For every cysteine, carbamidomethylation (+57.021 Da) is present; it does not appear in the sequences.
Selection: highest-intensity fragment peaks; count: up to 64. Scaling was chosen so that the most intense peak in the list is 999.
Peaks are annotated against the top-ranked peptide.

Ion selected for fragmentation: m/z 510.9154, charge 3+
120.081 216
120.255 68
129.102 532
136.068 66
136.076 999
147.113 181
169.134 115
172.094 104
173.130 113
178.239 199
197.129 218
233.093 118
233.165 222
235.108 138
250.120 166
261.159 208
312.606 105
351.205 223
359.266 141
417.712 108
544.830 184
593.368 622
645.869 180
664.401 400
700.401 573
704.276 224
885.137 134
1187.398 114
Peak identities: {"147.113": "y1", "359.266": "y3", "593.368": "y5", "664.401": "y6", "704.276": "b7", "129.102": "y1-H2O", "136.076": "imm(Y)"}
Rank 1: SGVSEEDYAAYLVK (90%)
Modified residues: none; Matched intensity: 46%; Backbone bonds with an ion: 5 of 13; Protein: Uncharacterized protein LOC113500651 (LOC113500651, A0A7E5WA12); Protein positions: 196-209; Species: Trichoplusia ni; Neutral mass: 1529.724 Da; Order not fixed by the main ion series: S1-D7, A10-Y11, L12-V13

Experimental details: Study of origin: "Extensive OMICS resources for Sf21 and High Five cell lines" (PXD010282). Species listed for the study: Spodoptera frugiperda and Trichoplusia ni. Recorded for this sample: strain: High Five; material: cells; extract: tryptic peptides, high pH reversed-phase prefractionated; method: MaxQuant Andromeda peak list, HCD FTMS. For digestion, trypsin was used. The software merged each recognised isotope cluster into one peak at charge 1.